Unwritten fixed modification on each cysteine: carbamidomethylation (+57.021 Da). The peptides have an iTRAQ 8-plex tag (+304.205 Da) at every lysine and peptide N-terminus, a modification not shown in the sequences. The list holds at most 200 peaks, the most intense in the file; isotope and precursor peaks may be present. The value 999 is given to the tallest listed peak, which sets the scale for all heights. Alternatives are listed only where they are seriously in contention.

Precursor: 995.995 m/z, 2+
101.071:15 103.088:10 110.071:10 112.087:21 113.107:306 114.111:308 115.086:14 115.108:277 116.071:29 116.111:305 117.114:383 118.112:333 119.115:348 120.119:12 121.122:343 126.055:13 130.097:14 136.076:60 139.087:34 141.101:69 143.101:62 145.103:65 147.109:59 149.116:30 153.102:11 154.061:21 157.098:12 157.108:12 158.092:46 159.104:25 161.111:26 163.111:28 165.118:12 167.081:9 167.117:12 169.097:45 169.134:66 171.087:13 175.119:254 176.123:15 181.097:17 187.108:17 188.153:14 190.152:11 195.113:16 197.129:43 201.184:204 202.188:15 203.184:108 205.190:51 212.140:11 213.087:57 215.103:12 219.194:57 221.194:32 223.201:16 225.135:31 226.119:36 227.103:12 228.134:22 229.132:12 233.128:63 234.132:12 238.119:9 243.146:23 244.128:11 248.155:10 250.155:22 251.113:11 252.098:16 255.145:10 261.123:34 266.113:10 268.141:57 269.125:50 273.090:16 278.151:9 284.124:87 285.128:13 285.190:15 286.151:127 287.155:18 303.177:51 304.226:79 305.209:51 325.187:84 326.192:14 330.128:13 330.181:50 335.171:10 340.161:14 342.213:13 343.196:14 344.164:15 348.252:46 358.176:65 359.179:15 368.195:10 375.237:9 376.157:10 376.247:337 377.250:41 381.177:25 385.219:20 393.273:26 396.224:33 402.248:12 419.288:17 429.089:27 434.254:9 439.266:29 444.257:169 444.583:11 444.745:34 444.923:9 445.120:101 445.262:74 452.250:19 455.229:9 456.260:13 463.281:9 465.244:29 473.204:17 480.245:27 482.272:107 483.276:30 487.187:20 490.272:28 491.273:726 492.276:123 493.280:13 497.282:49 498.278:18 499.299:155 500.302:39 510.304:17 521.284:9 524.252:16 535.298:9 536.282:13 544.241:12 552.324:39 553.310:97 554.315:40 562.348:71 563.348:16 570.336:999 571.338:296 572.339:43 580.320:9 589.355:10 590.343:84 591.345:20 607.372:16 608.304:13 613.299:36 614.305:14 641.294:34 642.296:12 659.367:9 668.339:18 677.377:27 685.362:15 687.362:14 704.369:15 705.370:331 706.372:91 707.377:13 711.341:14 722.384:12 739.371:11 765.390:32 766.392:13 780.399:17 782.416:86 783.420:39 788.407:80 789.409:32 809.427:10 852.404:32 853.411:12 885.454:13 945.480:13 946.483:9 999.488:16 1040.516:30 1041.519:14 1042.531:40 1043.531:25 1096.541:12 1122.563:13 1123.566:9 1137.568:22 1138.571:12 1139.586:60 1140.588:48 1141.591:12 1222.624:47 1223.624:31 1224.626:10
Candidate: ADVDM[+15.9949]PPYPDAPVQR (very strong, 99%)
Chemical formula: C80[13C]7H135N22[15N]O28S
Calculated monoisotopic mass: 1989.9773 Da
Explained intensity: 76%
Bond coverage: 14 of 14
Protein match: Tudor domain-containing protein 7 (Tdrd7, Q9R1R4)
Protein positions: 154-168
Order not shown by the fragments: none
Labelled peaks:
570.336	y5
491.273	b2
117.114	tag reporter
119.115	tag reporter
121.122	tag reporter
376.247	b1
118.112	tag reporter
705.370	b4
114.111	tag reporter
113.107	tag reporter
116.111	tag reporter
571.338	y5 M+1
115.108	tag reporter
175.119	y1
499.299	y4
286.151	y2-17
492.276	b2 M+1
482.272	y4-17
553.310	y5-17
706.372	b4 M+1
284.124	int PDA
782.416	y7
590.343	b3
325.187	int PVQ
788.407	b5-64
562.348	a3
141.101	int AP-28
169.134	int PV-28
358.176	int PPY
233.128	int PY-28
1139.586	y10
136.076	imm Y
213.087	int PD
303.177	y2
305.209	cleaved tag
1140.588	y10 M+1
1222.624	y11-64
348.252	a1
158.092	y1-17
169.097	int AP
572.339	y5 M+2
197.129	int PV
377.250	b1 M+1
554.315	y5-17 M+1
1042.531	y9
500.302	y4 M+1
783.420	y7 M+1
261.123	int PY
641.294	int PPYPDA
396.224	int APVQ
789.409	b5-64 M+1
765.390	y7-17
852.404	b5
1223.624	y11-64 M+1
483.276	y4-17 M+1
480.245	int PDAPV
677.377	a4
381.177	int PDAP
1043.531	y9 M+1
228.134	int VQ
112.087	imm R-17
591.345	b3 M+1
385.219	y3-17
287.155	y2-17 M+1
668.339	y6-17
187.108	int DV-28
473.204	int PYPD
563.348	a3 M+1
195.113	int PP
359.179	int PPY M+1
685.362	y6
101.071	imm Q
176.123	y1 M+1
687.362	b4-18
326.192	int PVQ M+1
766.392	y7-17 M+1
330.128	int DVD
1122.563	y10-17
707.377	b4 M+2
285.128	int PDA M+1
608.304	int PDAPVQ
885.454	b6-64
493.280	b2 M+2
945.480	y8
544.241	int PYPDA
215.103	int DV
157.108	y1-18
1141.591	y10 M+2
642.296	int PPYPDA M+1
853.411	b5 M+1
167.117	int PP-28
120.119	tag reporter
402.248	y3
234.132	int PY-28 M+1
1224.626	y11-64 M+2
1123.566	y10-17 M+1
463.281	a2
455.229	int PPYP
946.483	y8 M+1

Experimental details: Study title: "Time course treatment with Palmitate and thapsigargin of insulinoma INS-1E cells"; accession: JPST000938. organism=Rattus rattus. The sample: material: INS-1E insulinoma cells; strain: INS-1E. Proteins were subjected to digestion with trypsin. Instrument used: LTQ Orbitrap Velos. Fragmentation used: HCD.